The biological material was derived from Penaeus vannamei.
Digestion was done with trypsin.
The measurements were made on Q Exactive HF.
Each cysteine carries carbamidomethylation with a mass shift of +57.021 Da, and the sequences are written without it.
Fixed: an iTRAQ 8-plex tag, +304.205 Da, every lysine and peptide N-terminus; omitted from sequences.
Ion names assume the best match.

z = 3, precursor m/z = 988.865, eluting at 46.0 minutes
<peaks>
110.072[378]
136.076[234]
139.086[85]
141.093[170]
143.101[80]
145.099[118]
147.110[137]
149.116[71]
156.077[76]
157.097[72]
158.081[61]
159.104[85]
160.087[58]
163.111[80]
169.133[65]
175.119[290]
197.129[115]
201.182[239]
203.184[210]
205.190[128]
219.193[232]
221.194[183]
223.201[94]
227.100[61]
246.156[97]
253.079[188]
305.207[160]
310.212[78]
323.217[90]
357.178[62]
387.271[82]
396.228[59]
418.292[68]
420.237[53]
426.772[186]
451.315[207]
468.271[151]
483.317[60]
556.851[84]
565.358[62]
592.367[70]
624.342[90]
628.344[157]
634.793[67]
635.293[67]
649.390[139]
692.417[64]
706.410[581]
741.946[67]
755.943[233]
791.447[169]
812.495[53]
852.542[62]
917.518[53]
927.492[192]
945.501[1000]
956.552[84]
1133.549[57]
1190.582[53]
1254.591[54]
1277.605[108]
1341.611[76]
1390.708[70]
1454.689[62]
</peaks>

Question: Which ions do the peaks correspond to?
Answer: 175.119 -> y1 +R; 628.344 -> y6; 1254.591 -> y12; 1341.611 -> y13 +S; 1454.689 -> y14 +L; 852.542 -> b2 +KD; 426.772 -> b2++; 483.317 -> b3++ +L; 556.851 -> b4++ +F; 592.367 -> b5++ +A; 649.390 -> b6++ +N; 706.410 -> b7++ +N; 755.943 -> b8++ +V; 812.495 -> b9++ +L; 1190.582 -> y12-CH4SO; 1390.708 -> y14-CH4SO; 357.178 -> GIAD internal; 136.076 -> imm. Y

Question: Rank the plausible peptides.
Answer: KDLFANNVLSGGTTM[Oxidation]YPGIADR
Confidence: 99%

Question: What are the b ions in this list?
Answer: b2, b3, b4, b5, b6, b7, b8 and b9.

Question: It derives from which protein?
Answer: Slow-type skeletal muscle actin 1 (A0A2H4V3C7), residues 293 to 314; the same sequence is also encoded elsewhere (other genes: 9).

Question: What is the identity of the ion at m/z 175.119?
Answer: It is y1 at m/z 175.119: the last residue (R), charge 1+.